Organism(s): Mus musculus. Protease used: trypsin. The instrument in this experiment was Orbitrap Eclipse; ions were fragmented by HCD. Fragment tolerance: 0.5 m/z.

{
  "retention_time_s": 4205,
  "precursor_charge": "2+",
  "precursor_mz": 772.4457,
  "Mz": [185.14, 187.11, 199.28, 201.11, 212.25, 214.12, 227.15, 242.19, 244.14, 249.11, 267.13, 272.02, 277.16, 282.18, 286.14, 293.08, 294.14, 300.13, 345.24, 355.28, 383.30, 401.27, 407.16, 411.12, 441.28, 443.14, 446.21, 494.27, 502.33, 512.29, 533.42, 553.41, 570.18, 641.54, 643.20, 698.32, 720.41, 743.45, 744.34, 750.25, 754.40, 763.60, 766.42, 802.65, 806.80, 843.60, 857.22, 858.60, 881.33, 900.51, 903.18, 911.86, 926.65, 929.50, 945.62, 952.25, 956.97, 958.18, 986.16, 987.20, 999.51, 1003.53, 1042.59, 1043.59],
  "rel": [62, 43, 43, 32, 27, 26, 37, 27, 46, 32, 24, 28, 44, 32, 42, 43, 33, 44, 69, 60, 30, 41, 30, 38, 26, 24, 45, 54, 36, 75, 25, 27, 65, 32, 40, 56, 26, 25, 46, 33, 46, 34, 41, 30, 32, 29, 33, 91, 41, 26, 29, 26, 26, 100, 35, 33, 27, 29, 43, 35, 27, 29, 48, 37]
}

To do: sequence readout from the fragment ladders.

The 2+ precursor at m/z 772.4457 corresponds to a neutral mass of 1542.877 Da.

y ladder (C-terminus first), start = water + proton (19.018):
y(n) 345.24: +326.22 = maybe Y + Y
y(n) 446.21: +100.97 = T
y(n) 858.60: +412.39 = a gap, not read here
y(n) 929.50: +70.90 = A
y(n) 1042.59: +113.09 = L/I
Difference between MH+ and the last y ion: 501.29 = a gap, not read here

From a start of one proton (1.007), the b ions read from the N-terminal end:
b2 227.15: +226.14 = a gap that fits E + P, or L/I + L/I (order open)
b3 355.28: +128.13 = K/Q
b4 502.33: +147.05 = F
b(n) 743.45: +241.12 = a gap that fits K/Q + L/I (order open)
b(n) 999.51: +256.06 = maybe K/Q + K/Q

b 743.45 plus y 858.60 differs from the neutral mass plus two protons by 57.16 = G
b 999.51 plus y 446.21 differs from the neutral mass plus two protons by 99.17 = V

Combined: (226.14 Da)(K/Q)FLAG(256.06 Da)VT(326.22 Da). These steps give only the mass of each gap. Leu and Ile weigh the same, so both are written L.

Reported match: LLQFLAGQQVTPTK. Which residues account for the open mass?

226.14 = LL (calculated 226.168)
256.06 = QQ (calculated 256.117)
326.22 = PTK (calculated 326.195)
The whole peptide comes to 1542.877 Da, against 1542.877 measured.

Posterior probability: 0.99
Explained peaks: 929.50 = y9, 858.60 = y8, 345.24 = y3, 355.28 = b3, 1042.59 = y10, 446.21 = y4, 199.28 = a2, 401.27 = y7^2+, 1043.59 = y10 iso1, 227.15 = b2, 502.33 = b4, 763.60 = precursor-H2O^2+, 999.51 = b9, 743.45 = b7